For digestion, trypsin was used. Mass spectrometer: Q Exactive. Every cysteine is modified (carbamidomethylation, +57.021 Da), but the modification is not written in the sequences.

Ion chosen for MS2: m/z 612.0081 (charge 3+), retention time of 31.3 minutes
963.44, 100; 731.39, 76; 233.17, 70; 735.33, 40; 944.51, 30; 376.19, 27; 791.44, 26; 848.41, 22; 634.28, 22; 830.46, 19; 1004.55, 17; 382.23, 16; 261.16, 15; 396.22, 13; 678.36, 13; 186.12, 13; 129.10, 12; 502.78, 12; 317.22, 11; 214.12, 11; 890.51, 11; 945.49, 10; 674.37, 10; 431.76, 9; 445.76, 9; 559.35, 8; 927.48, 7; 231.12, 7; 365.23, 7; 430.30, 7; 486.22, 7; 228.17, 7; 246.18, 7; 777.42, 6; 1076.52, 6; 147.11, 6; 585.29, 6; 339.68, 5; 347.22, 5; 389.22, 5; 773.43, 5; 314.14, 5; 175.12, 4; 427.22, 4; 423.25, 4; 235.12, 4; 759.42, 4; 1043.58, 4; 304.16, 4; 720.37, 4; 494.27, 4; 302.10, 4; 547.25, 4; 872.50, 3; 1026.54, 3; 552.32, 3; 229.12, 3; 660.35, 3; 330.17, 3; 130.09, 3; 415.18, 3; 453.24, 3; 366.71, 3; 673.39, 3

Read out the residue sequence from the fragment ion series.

The neutral mass calculated from the precursor m/z 612.0081 and charge 3+ is 1833.002 Da.

y ladder, starting at 19.018 for water plus a proton, read from the C-terminus:
y1 147.11: +128.09 = K
y2 246.18: +99.07 = V
y3 317.22: +71.04 = A
y4 430.30: +113.08 = L/I
y5 559.35: +129.05 = E
y6 674.37: +115.02 = D
y7 731.39: +57.02 = G
y8 830.46: +99.07 = V
y9 944.51: +114.05 = N
y10 1043.58: +99.07 = V
Last y ion to MH+: 790.43 = an unresolved gap

The b ions, taken from the N-terminus, build up from a proton (1.007):
b2 228.17: +227.16 = maybe K + V; order not shown
b3 365.23: +137.06 = H
b? 678.36: +313.13 = an unresolved gap
b? 791.44: +113.08 = L/I
b? 890.51: +99.07 = V
b? 1004.55: +114.04 = N

What the steps support is [gap 227.16]H[gap 313.13]LVNVGDELAVK; they leave the rest open. L stands for leucine or isoleucine, which have the same mass.

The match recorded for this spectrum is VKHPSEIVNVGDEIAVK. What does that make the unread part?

227.16 Da is VK, whose residues add up to 227.163.
313.13 Da is PSE, whose residues add up to 313.127.
Whole peptide: calculated 1833.000 Da, measured 1833.002.

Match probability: 0.99
Fragment annotation:
y1	147.11
y2	246.18
y3	317.22
y4	430.30
y5	559.35
y6	674.37
y7	731.39
y8	830.46
y9	944.51
y10	1043.58
b2	228.17
b3	365.23
b6	678.36
b6(2+)	339.68
b7	791.44
b7(2+)	396.22
b8	890.51
b8(2+)	445.76
b9	1004.55
b9(2+)	502.78
b10(2+)	552.32
y1-H2O	129.10
y1-NH3	130.09
y9-NH3	927.48
y10-NH3	1026.54
b3-H2O	347.22
b6-H2O	660.35
b7-H2O	773.43
b8-H2O	872.50
b9-NH3(2+)	494.27
VN-CO internal	186.12
VN internal	214.12
HP internal	235.12
GDE internal	302.10
PSE internal	314.14
SEI internal	330.17
GDEI internal	415.18
PSEI internal	427.22
Probable second peptide in the scan: FIDLTSNEER [z=2] - y1 175.12, b2 261.16, y2 304.16, b3 376.19, y4 547.25, y5 634.28, y6 735.33, y7 848.41, y8 963.44, y9 1076.52